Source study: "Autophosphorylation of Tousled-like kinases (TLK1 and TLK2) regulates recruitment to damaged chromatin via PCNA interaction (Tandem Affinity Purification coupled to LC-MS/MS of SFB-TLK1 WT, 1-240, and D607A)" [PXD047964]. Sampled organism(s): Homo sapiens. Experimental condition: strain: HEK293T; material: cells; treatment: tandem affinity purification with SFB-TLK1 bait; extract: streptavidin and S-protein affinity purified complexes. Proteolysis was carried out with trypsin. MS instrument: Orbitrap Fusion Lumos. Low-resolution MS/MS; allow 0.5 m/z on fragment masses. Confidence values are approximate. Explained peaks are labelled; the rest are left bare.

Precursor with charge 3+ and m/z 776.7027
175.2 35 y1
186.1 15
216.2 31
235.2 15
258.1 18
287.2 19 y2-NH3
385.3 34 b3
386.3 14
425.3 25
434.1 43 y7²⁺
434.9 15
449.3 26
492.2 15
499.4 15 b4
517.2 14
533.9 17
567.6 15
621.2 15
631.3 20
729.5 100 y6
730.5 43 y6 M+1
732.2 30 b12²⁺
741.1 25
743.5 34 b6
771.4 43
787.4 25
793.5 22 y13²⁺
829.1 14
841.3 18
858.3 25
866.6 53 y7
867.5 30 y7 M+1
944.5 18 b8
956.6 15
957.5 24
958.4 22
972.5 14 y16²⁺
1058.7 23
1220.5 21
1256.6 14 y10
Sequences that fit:
1. RIN[Deamidated]NEDNSQFKDHPTLNER: medium
2. RINN[Deamidated]EDNSQFKDHPTLNER: very low
Protein: Serine/threonine-protein kinase tousled-like 1 (TLK1, Q9UKI8); Location: 437-455; Protein's organism: Homo sapiens; Neutral mass: 2327.086 Da